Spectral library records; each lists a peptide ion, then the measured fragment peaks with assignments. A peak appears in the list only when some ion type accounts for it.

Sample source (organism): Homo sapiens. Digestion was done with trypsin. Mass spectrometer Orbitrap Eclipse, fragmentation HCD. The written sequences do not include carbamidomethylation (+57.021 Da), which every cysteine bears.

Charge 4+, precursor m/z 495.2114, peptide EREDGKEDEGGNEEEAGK
129.102 → 40 (y1-H2O)
130.086 → 14 (y1-NH3)
138.091 → 12 (y3²⁺)
147.113 → 26 (y1)
186.123 → 17 (y2-H2O)
204.134 → 82 (y2)
245.076 → 12 (int ED)
275.171 → 92 (y3)
386.203 → 64 (y4-H2O)
404.213 → 100 (y4)
413.687 → 10 (b7-H2O²⁺)
471.201 → 17 (b8-H2O²⁺)
480.206 → 35 (b8²⁺)
490.958 → 25 (precursor-NH3⁴⁺)
515.245 → 27 (y5-H2O)
530.220 → 31 (b4)
533.255 → 80 (y5)
535.722 → 15 (b9-H2O²⁺)
544.727 → 20 (b9²⁺)
564.233 → 21 (b10-H2O²⁺)
573.238 → 21 (b10²⁺)
587.243 → 15 (b5)
592.743 → 39 (b11-H2O²⁺)
601.749 → 45 (b11²⁺)
644.285 → 12 (y6-H2O)
649.763 → 12 (b12-H2O²⁺)
650.257 → 44 (b12-NH3²⁺)
658.769 → 61 (b12²⁺)
662.297 → 35 (y6)
714.285 → 18 (b13-H2O²⁺)
714.779 → 51 (b13-NH3²⁺)
723.290 → 36 (b13²⁺)
779.298 → 16 (b14-NH3²⁺)
787.811 → 10 (b14²⁺)
Conf.: 99%

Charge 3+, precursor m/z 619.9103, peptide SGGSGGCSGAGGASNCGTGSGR
133.043 → 10 (imm. C(cam))
145.060 → 8 (b2)
184.071 → 5 (b3-H2O)
202.082 → 16 (b3)
232.140 → 9 (y2)
271.103 → 9 (b4-H2O)
275.080 → 6 (int NC)
289.114 → 7 (b4)
319.172 → 10 (y3)
328.125 → 5 (b5-H2O)
338.645 → 8 (y7-H2O²⁺)
347.650 → 17 (y7²⁺)
376.194 → 48 (y4)
385.146 → 8 (b6-H2O)
403.157 → 5 (b6)
404.672 → 9 (y8²⁺)
448.187 → 12 (y9²⁺)
477.241 → 25 (y5)
512.214 → 4 (y11²⁺)
516.252 → 9 (y6-H2O)
532.216 → 6 (y12-NH3²⁺)
534.263 → 100 (y6)
540.727 → 13 (y12²⁺)
545.177 → 7 (b7-H2O)
563.188 → 7 (b7)
604.756 → 5 (y14²⁺)
613.907 → 22 (precursor-H2O³⁺)
650.219 → 6 (b8)
676.281 → 7 (y7-H2O)
689.230 → 7 (b9-H2O)
694.293 → 52 (y7)
707.241 → 8 (b9)
760.267 → 10 (b10-H2O)
776.304 → 4 (y18-H2O²⁺)
778.277 → 12 (b10)
791.310 → 8 (y8-NH3)
808.335 → 32 (y8)
874.310 → 13 (b12-H2O)
877.355 → 6 (y9-H2O)
878.342 → 14 (y9-NH3)
892.320 → 20 (b12)
895.367 → 37 (y9)
945.345 → 10 (b13-H2O)
963.357 → 20 (b13)
966.405 → 6 (y10)
1023.426 → 5 (y11)
1032.377 → 10 (b14-H2O)
1050.389 → 9 (b14)
1063.421 → 6 (y12-NH3)
1080.447 → 7 (y12)
1164.431 → 7 (b15)
Conf.: 99%

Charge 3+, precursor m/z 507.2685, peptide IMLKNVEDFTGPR
120.080 → 39 (imm. F)
175.119 → 8 (y1)
217.137 → 100 (a2)
242.186 → 19 (int LK)
245.077 → 10 (int ED)
245.132 → 32 (b2)
272.172 → 8 (y2)
289.157 → 6 (y5²⁺)
329.193 → 51 (y3)
430.241 → 68 (y4)
455.299 → 6 (int LKNV)
501.264 → 9 (precursor-H2O³⁺)
573.288 → 7 (y10-NH3²⁺)
577.311 → 36 (y5)
581.797 → 28 (y10²⁺)
629.334 → 13 (y11-H2O²⁺)
638.339 → 70 (y11²⁺)
692.337 → 66 (y6)
699.424 → 7 (b6)
703.860 → 49 (y12²⁺)
803.364 → 7 (y7-H2O)
821.380 → 26 (y7)
920.449 → 21 (y8)
943.494 → 23 (b8)
1034.492 → 59 (y9)
Conf.: 99%